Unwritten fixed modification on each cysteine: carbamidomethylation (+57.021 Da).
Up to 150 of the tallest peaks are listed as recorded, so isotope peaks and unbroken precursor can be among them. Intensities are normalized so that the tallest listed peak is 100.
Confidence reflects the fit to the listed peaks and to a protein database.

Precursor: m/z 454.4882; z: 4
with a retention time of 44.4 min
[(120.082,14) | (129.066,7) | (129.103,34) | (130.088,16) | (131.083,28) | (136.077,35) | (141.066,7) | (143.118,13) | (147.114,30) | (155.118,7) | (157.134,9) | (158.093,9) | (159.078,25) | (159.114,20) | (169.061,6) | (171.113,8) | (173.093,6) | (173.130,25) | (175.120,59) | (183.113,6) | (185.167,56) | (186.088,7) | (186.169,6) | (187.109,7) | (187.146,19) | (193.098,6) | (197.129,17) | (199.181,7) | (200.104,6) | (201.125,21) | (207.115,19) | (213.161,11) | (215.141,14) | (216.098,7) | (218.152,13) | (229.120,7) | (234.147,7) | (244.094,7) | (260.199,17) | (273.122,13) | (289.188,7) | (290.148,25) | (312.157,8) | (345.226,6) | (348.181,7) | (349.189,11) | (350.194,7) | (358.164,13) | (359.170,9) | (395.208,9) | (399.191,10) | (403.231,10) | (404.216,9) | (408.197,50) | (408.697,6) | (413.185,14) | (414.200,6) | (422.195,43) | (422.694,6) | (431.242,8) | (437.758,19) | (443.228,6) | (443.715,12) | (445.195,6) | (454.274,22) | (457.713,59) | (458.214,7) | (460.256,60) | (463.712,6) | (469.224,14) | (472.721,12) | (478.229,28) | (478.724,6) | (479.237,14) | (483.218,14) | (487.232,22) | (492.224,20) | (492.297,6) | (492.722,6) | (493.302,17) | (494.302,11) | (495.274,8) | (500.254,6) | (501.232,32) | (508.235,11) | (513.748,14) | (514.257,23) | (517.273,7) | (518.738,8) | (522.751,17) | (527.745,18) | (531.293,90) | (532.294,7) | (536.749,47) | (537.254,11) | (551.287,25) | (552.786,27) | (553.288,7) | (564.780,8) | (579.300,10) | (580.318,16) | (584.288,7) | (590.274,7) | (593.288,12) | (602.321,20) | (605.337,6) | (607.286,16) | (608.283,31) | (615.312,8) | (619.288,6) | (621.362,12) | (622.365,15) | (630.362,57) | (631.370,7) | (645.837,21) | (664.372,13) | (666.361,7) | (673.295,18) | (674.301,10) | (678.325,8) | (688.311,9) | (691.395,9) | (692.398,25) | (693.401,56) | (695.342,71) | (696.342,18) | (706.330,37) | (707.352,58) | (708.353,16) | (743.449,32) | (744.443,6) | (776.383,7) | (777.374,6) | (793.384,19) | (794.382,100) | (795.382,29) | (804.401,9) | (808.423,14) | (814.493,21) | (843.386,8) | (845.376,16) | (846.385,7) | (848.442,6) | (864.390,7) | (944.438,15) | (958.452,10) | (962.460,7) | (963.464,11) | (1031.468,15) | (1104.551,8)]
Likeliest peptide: GTSDRPYSHALVAGIDR
Reliability: very strong
Formula: C77H123N25O26 | Calculated monoisotopic mass: 1813.9071 Da | Precursor mass error: +9.1 ppm | Share of listed intensity explained: 26% | Bonds covered: 10 of 16 | Protein match: Large ribosomal subunit protein eL27 (RPL27, P61353) | Location: 32-48 | Species: Homo sapiens | Peptide ends: one end was not made by the enzyme
Fragment matches: [(131.083, "a2"), (136.077, "immonium Y"), (141.066, "b2-H2O"), (158.093, "y1-NH3"), (159.078, "b2"), (175.120, "y1"), (273.122, "y2-NH3"), (290.148, "y2"), (358.164, "b10^3"), (359.170, "SDR internal"), (403.231, "y3"), (443.228, "y4-NH3"), (460.256, "y4"), (492.224, "b9-H2O^2"), (492.722, "b9-H2O^2 isotope"), (501.232, "b9^2"), (527.745, "b10-H2O^2"), (531.293, "y5"), (532.294, "y5 isotope"), (536.749, "b10^2"), (537.254, "b10^2 isotope"), (584.288, "b11-H2O^2"), (593.288, "b11^2"), (630.362, "y6"), (631.370, "y6 isotope"), (743.449, "y7"), (814.493, "y8"), (864.390, "b8")]

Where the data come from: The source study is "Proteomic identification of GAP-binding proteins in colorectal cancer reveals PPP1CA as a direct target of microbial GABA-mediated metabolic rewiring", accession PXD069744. Source organism: Homo sapiens. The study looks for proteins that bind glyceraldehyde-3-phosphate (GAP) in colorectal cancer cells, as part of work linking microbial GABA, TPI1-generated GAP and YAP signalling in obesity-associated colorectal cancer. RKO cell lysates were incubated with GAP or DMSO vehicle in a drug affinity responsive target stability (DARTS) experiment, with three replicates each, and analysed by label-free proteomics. Sample details: strain: RKO; material: cell lysate; health: colorectal cancer; treatment: glyceraldehyde 3-phosphate. Proteins were proteolysed with trypsin. How were the spectra acquired? On Orbitrap Fusion Lumos, using HCD.